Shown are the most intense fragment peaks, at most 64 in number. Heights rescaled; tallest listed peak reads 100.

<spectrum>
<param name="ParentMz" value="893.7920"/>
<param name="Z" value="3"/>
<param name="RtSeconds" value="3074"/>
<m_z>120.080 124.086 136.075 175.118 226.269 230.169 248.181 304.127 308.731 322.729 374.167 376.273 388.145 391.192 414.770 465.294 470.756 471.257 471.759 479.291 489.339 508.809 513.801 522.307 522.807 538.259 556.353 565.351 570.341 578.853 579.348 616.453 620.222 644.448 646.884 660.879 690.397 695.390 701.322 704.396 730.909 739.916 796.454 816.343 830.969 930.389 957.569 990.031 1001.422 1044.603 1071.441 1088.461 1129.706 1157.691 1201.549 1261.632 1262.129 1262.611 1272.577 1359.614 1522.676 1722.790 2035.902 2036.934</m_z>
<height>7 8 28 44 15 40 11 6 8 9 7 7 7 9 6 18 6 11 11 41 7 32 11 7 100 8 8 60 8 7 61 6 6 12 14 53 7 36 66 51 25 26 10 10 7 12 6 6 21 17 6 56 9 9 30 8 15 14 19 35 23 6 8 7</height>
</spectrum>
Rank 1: (+229.16)-GK(+229.16)PSESIYSALSANDYFSER
Probability correct: 0.99
Mods: a TMT 6/10/11-plex tag on the N-terminus and a TMT 6/10/11-plex tag on K2
Monoisotopic mass: 2678.3594 Da
Precursor error: -1.9 ppm
Intensity explained: 76%
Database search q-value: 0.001
Taxon: Homo sapiens
Measured neutral mass: 2678.354 Da
Peptide ends: one end was not made by the enzyme
Peak labels: 175.118 is y1, 391.192 is y3, 538.259 is y4, 701.322 is y5, 816.343 is y6, 930.389 is y7, 1001.422 is y8, 1088.461 is y9, 1201.549 is y10, 1272.577 is y11, 1359.614 is y12, 1522.676 is y13, 1722.790 is y15, 2035.902 is y18, 644.448 is b2, 322.729 is b2++, 414.770 is b4++, 957.569 is b5, 479.291 is b5++, 1044.603 is b6, 522.807 is b6++, 1157.691 is b7, 579.348 is b7++, 660.879 is b8++, 704.396 is b9++, 739.916 is b10++, 796.454 is b11++, 990.031 is b15++, 374.167 is y3-NH3, 1071.441 is y9-NH3, 513.801 is b6-H2O++, 570.341 is b7-H2O++, 695.390 is b9-H2O++, 730.909 is b10-H2O++, 830.969 is b12-H2O++, 616.453 is a2, 388.145 is int(SAND), 120.080 is immonium F, 136.075 is immonium Y, 230.169 is intact tag

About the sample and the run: Source organism: Homo sapiens. The protease used was trypsin. The fragmentation method was HCD, and the measurements were made on Orbitrap Fusion.